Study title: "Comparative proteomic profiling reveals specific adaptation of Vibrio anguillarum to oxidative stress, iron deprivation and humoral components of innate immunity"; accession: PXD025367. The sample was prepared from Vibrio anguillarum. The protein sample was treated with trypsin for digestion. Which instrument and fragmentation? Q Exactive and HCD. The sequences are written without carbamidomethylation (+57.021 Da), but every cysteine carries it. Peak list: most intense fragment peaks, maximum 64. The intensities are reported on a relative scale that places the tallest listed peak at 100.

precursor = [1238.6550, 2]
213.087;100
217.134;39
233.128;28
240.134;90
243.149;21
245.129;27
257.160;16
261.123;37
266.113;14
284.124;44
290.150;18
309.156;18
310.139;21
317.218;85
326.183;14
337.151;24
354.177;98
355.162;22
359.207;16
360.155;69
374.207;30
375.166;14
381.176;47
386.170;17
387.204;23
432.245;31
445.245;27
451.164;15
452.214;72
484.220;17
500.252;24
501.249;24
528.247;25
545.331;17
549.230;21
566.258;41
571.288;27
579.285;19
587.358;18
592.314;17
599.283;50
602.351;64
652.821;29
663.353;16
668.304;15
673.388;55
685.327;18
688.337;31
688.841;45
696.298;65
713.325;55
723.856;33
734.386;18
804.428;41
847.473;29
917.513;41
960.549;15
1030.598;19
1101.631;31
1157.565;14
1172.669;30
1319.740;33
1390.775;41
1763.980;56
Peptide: FPDPAANPYLAFAALLMAGLDGIK, probability 99%
Chemical formula: C117H178N26O31S
Calculated monoisotopic mass: 2475.2872 Da
Bond coverage: 17 of 23
Assigned peaks: 317.218 [y3 +GIK]; 432.245 [y4 +D]; 545.331 [y5 +L]; 602.351 [y6 +G]; 673.388 [y7 +A]; 804.428 [y8 +M]; 917.513 [y9 +L]; 1030.598 [y10 +L]; 1101.631 [y11 +A]; 1172.669 [y12 +A]; 1319.740 [y13 +F]; 1390.775 [y14 +A]; 1763.980 [y17 +PYL]; 245.129 [b2 +FP]; 360.155 [b3 +D]; 528.247 [b5 +PA]; 599.283 [b6 +A]; 713.325 [b7 +N]; 1157.565 [b11]; 696.298 [b7-NH3]; 217.134 [a2]; 500.252 [a5]; 571.288 [a6]; 685.327 [a7]; 213.087 [PD internal]; 233.128 [PY-CO internal]; 240.134 [PAA internal]; 261.123 [PY internal]; 284.124 [DPA internal]; 290.150 [AFA internal]; 310.139 [PDP internal]; 354.177 [PAAN internal]; 355.162 [DPAA internal]; 374.207 [PYL internal]; 375.166 [NPY internal]; 381.176 [PDPA internal]; 445.245 [PYLA internal]; 452.214 [PDPAA internal]; 566.258 [PDPAAN internal]; 592.314 [PYLAF internal]; 663.353 [PYLAFA internal]